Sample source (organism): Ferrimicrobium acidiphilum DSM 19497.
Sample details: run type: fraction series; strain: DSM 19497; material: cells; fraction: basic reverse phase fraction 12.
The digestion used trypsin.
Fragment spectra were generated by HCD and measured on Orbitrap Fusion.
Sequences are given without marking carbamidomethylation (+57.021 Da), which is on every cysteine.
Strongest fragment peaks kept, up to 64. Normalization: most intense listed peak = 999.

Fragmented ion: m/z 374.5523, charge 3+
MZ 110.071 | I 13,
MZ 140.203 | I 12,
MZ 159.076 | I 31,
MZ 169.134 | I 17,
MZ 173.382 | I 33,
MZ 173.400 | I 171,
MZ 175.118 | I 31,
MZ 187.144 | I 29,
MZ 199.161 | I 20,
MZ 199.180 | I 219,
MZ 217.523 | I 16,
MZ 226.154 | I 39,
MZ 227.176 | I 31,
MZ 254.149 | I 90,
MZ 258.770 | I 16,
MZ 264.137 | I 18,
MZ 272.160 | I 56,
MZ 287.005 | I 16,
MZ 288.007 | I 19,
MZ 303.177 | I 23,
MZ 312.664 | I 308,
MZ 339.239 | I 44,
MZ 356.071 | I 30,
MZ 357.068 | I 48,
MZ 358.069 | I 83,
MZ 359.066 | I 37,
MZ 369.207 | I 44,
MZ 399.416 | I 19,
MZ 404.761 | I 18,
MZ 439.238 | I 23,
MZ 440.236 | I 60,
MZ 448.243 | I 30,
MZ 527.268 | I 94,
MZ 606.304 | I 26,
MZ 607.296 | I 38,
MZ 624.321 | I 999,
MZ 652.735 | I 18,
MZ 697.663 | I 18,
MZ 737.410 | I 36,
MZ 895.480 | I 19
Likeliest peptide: LLGTIPSHQR - 99%
PTMs: none | Formula: C49H84N16O14 | Theoretical neutral mass: 1120.6353 Da | Precursor mass error: -0.2 ppm | Matched intensity: 76% | Bonds covered: 7 of 9 | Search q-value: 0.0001 | Source protein: HTH-type transcriptional regulatory protein GabR (gabR, A0A0D8FXC1) | Measured neutral mass: 1120.635 Da | Residues whose order the peaks leave open: G3-T4
Peak assignments:
- 110.071: immonium H
- 159.076: GT internal
- 175.118: y1
- 199.180: a2
- 227.176: b2
- 254.149: LGT-H2O internal
- 264.137: y4++
- 272.160: LGT internal
- 303.177: y2
- 312.664: y5++
- 369.207: y6++
- 439.238: y8-H2O++
- 440.236: y3
- 448.243: y8++
- 527.268: y4
- 606.304: y5-H2O
- 607.296: y5-NH3
- 624.321: y5
- 737.410: y6
- 895.480: y8